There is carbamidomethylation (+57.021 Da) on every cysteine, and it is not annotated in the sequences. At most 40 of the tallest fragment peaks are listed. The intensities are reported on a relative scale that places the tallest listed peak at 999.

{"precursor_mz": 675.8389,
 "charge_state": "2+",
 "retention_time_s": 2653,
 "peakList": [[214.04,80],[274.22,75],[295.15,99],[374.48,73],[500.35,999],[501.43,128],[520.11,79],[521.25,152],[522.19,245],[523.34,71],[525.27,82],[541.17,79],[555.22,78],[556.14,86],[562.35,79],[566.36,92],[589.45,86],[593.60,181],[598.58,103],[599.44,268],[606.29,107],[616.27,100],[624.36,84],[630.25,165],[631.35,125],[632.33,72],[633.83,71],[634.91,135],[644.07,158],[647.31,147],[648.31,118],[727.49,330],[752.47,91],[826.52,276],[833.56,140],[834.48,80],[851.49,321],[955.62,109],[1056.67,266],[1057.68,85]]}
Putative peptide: FM(ox)TEVQVPEVR
Conf.: very strong
Modifications: oxidation on M2 | Chemical formula: C59H95N15O19S | Calculated monoisotopic mass: 1349.6649 Da | Intensity explained: 58% | Taxon: Trypanosoma cruzi | Precursor neutral mass: 1349.663 Da | Order not shown by the fragments: F1-M2, P8-E9, V10-R11
Peak annotations: y2 = 274.22 | b2 = 295.15 | y4 = 500.35 | y4 iso1 = 501.43 | y9-H2O 2+ = 520.11 | b4 = 525.27 | y5 = 599.44 | b5-H2O = 606.29 | b5 = 624.36 | y6 = 727.49 | b6 = 752.47 | y7 = 826.52 | b7-H2O = 833.56 | b7 = 851.49 | y8 = 955.62 | y9 = 1056.67 | y9 iso1 = 1057.68

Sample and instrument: Sample species: Trypanosoma cruzi Dm28c. The sample was digested using trypsin. Recorded on LTQ Orbitrap XL ETD. Fragments were measured at unit resolution, so match them within 0.5 m/z.